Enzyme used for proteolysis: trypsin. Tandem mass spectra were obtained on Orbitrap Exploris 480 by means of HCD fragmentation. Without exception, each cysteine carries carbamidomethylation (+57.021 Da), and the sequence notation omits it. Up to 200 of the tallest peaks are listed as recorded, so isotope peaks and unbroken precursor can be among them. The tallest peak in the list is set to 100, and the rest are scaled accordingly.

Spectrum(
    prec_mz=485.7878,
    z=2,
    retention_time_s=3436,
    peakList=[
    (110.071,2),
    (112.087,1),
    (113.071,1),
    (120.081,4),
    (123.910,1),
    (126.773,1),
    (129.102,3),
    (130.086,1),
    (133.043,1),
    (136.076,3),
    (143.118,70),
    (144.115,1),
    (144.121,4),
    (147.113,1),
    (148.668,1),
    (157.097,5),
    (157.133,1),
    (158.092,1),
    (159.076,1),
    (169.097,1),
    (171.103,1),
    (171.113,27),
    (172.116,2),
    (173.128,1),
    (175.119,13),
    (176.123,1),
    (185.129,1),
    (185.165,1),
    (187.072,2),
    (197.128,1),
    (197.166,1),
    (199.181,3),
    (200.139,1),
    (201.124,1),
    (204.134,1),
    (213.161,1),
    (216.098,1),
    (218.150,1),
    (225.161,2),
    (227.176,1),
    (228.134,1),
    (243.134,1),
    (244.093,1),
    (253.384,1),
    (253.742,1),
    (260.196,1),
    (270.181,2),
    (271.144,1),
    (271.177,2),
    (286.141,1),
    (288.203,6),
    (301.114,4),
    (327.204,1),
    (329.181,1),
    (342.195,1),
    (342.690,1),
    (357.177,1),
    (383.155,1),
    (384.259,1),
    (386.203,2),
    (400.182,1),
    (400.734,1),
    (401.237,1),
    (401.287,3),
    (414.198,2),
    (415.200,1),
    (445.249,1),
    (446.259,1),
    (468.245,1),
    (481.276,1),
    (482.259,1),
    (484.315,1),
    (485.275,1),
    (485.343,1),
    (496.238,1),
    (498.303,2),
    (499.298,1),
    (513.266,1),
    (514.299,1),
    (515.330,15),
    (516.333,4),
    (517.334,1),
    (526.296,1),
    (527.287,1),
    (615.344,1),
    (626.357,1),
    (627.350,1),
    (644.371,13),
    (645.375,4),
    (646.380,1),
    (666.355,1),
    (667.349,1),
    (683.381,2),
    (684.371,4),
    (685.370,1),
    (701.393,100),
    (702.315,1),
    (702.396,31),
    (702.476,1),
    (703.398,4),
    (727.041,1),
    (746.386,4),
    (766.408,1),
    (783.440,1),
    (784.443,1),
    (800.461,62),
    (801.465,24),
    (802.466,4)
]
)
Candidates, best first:
1. GIVGENLLR [99%]
Elemental formula: C42H75N13O13
Calculated mass: 969.5607 Da
Cleavages seen: 7 of 8
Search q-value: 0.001
Precursor neutral mass: 969.561 Da
Residues whose order the peaks leave open: G1-I2
Identified fragments:
ion	m/z
y6	701.393
a2	143.118
y7	800.461
y6 13C	702.396
b2	171.113
y7 13C	801.465
y4	515.330
y5	644.371
y1	175.119
y2	288.203
int VG	157.097
y6-NH3	684.371
y6 13C2	703.398
a2 13C	144.121
int GEN	301.114
y4 13C	516.333
y7 13C2	802.466
y5 13C	645.375
y3	401.287
int VG-CO	129.102
int LL-CO	199.181
b2 13C	172.116
int GENL	414.198
int GE	187.072
y4-NH3	498.303
y2-NH3	271.177
b3	270.181
y5-H2O	626.357
y7-NH3	783.440
y7 2+	400.734
y7 2+ 13C	401.237
int IV-CO	185.165
int NL	228.134
y1-NH3	158.092
y5-NH3	627.350
y6-NH3 13C	685.370
int VGE	286.141
y3-NH3	384.259
int LL	227.176
int NL-CO	200.139
int VGEN	400.182
int ENL	357.177
immonium R-NH3	112.087
int EN	244.093
y1 13C	176.123
y5 13C2	646.380
y4 13C2	517.334
y7-NH3 13C	784.443
int GENL 13C	415.200
int EN-CO	216.098
int GE-CO	159.076
b4	327.204
y6-H2O 2+	342.195
y6-NH3 2+	342.690
int IV	213.161